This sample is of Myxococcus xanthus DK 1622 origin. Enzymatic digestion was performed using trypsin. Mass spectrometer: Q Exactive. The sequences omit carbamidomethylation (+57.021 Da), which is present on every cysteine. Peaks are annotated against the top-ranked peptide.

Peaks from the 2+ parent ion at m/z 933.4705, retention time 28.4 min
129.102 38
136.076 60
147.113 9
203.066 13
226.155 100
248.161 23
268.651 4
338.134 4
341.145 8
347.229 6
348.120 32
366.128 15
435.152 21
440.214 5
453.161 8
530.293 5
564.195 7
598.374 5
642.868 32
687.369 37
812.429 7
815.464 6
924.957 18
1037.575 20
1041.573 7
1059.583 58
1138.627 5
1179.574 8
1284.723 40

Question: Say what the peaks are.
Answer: 147.113 -> y1 +K | 248.161 -> y2 +T | 347.229 -> y3 +V | 687.369 -> y6 +PNE | 815.464 -> y7 +K | 1059.583 -> y9 +PF | 530.293 -> y9^2 | 1284.723 -> y11 +PK | 642.868 -> y11^2 | 203.066 -> b2 +DS | 366.128 -> b3 +Y | 453.161 -> b4 +S | 1179.574 -> b10 | 129.102 -> y1-H2O | 1041.573 -> y9-H2O | 348.120 -> b3-H2O | 435.152 -> b4-H2O | 564.195 -> b5-H2O | 338.134 -> a3 | 924.957 -> precursor-NH3^2 | 226.155 -> internal-PK | 341.145 -> internal-PNE | 440.214 -> internal-PNEV | 598.374 -> internal-PKPFK | 136.076 -> Y immonium

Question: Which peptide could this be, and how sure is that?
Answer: DSYSEPKPFKPNEVTK (99%)

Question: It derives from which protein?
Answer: Hydrolase, CocE/NonD family (MXAN_3810, Q1D5T1), residues 554 to 569.